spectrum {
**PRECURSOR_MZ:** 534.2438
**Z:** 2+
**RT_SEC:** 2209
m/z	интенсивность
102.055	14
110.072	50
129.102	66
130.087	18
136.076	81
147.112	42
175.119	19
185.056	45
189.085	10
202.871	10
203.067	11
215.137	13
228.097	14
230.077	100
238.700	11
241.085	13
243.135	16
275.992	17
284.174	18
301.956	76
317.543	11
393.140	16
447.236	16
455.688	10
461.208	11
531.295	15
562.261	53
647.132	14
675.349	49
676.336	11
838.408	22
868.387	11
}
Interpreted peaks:
147.112 y1 +K
284.174 y2 +H
447.236 y3 +Y
562.261 y4 +N[Deamidated]
675.349 y5 +I
838.408 y6 +Y
230.077 b2 +DN
393.140 b3 +Y
129.102 y1-H2O
130.087 y1-NH3
110.072 immonium H
136.076 immonium Y
Suggested sequence: DNYIN[Deamidated]YHK
Chance of being right: 0.99
Formula: C48H66N12O16
Calculated monoisotopic mass: 1066.4720 Da
Bond coverage: 6 of 7
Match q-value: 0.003
Taxon: Arabidopsis thaliana
Measured neutral mass: 1066.473 Da

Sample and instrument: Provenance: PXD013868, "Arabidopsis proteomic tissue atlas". The sample analysed here came from Arabidopsis thaliana. Sample details: strain: Columbia-0; genotype: wild type. The peptides come from proteins digested with trypsin. For these measurements the instrument was Q Exactive HF and fragmentation was done by HCD.